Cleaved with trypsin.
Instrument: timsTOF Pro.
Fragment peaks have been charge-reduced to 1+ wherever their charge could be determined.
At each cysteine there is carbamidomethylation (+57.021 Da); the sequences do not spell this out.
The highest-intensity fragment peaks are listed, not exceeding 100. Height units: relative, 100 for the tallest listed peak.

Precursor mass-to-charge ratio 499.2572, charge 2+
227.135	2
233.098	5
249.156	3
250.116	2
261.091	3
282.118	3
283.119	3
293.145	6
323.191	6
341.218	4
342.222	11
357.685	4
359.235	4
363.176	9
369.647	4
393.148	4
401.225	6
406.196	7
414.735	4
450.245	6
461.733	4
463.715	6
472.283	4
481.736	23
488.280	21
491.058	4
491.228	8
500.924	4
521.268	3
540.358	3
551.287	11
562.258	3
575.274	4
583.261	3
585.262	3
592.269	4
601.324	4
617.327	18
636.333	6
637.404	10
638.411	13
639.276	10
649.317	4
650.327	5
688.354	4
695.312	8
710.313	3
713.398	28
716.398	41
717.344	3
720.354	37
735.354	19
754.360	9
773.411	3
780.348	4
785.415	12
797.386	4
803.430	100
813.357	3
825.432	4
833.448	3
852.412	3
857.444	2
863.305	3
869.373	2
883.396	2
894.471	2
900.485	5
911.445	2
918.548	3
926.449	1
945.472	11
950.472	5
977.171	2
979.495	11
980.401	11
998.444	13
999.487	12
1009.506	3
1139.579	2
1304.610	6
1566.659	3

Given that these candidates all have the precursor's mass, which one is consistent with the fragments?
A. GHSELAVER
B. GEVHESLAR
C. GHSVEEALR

Choice C (GHSVEEALR). Matching b and y ions: 3 for A, 2 for B and 8 for C.

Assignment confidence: near certain, 99%
Peak assignments: b3 at 282.118; y3 at 359.235; b4-H2O at 363.176; y4 at 488.280; y5 at 617.327; b6 at 639.276; b7 at 710.313; y6 at 716.398; y7-H2O at 785.415; y7 at 803.430